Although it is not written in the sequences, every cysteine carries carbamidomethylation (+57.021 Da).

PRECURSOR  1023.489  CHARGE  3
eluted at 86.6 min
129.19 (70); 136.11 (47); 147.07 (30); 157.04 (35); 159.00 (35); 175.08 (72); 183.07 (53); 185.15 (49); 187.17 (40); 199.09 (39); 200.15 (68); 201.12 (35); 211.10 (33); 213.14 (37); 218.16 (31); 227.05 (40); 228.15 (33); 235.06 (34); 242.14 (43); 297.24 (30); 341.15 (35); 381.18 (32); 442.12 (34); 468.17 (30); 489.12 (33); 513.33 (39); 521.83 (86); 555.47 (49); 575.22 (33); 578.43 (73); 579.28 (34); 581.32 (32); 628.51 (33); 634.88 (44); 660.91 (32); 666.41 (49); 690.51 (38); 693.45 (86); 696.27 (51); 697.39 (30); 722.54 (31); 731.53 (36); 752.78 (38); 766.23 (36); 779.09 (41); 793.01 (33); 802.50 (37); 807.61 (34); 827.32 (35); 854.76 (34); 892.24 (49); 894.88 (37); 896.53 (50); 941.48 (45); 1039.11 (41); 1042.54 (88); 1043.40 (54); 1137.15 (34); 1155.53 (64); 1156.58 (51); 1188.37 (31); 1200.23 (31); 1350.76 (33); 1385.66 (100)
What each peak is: y1 at 147.07 | y2 at 218.16 | y3 at 381.18 | y4 at 468.17 | y5 at 581.32 | y6 at 696.27 | y12 at 1385.66 | b6 at 666.41 | b9 at 1042.54 | b9 2+ at 521.83 | b10 at 1155.53 | b10 2+ at 578.43 | b11 2+ at 634.88 | y2-H2O at 200.15 | a2 at 187.17 | Y immonium at 136.11 | y6 iso1 at 697.39 | b9 iso1 at 1043.40 | b10 iso1 at 1156.58
Match: ITHSNLCSEILQVSTPSEFNDDLSYAK 90%
Modifications: only the fixed ones; Calculated mass: 3067.4444 Da; Intensity explained: 36%; Cleavages seen: 11 of 26; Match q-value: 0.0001; Protein's organism: Mycolicibacterium smegmatis; Measured neutral mass: 3067.445 Da

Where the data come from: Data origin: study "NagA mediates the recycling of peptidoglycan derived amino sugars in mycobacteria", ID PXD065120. Organism: Mycolicibacterium smegmatis. Conditions of this sample: material: whole cells; medium: Middlebrook 7H9; time: mid-exponential phase (OD600 0.8); genotype: nagA deletion mutant. The digesting enzyme was trypsin. The instrument was Orbitrap Fusion. MS2 resolution: low (0.5 m/z tolerance).